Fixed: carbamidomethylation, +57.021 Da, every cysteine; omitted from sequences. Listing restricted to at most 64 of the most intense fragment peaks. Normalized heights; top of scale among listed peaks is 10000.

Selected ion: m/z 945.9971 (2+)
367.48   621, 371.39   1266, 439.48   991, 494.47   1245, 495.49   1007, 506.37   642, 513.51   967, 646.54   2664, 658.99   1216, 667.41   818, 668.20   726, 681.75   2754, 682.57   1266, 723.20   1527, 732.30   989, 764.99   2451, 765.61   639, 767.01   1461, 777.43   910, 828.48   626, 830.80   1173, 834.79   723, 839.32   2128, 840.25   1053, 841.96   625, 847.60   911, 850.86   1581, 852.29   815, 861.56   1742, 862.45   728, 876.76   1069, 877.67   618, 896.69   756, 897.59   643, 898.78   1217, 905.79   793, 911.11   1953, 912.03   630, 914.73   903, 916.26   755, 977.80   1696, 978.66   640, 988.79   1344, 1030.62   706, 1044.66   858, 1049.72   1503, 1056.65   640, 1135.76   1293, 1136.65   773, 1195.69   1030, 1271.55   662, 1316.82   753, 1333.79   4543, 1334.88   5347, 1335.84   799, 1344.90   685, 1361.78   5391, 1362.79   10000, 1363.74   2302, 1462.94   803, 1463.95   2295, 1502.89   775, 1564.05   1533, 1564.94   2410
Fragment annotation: 646.54 is y6; 876.76 is y8 +TE; 977.80 is y9 +T; 1135.76 is y11 +SA; 1333.79 is y13 +PT; 667.41 is y13 2+; 1462.94 is y14 +T[Formyl]; 732.30 is y14 2+; 1564.05 is y15 +T; 839.32 is y16 2+ +L; 914.73 is b9; 1502.89 is b15; 371.39 is y3-H2O; 1030.62 is y10-H2O; 1316.82 is y13-NH3; 723.20 is y14-H2O 2+; 896.69 is b9-H2O; 1361.78 is a14; 877.67 is y8 isotope; 978.66 is y9 isotope; 1136.65 is y11 isotope
Leading candidate: TLLTT[Formyl]PTSATTESGIEIK (confidence 35%); TLLTTPT[Formyl]SATTESGIEIK (confidence 20%); TLLT[Formyl]TPTSATTESGIEIK (confidence 20%)
The site of the modification is ambiguous.
Neutral mass: 1889.980 Da

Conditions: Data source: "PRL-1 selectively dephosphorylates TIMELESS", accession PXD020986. The sample is from Drosophila melanogaster. Recorded for this sample: strain: S2; material: cells, immunoprecipitated gel band. Proteolytic enzyme: trypsin. How were the spectra acquired? On LTQ Orbitrap Elite, using CID. MS2 resolution: low (0.5 m/z tolerance).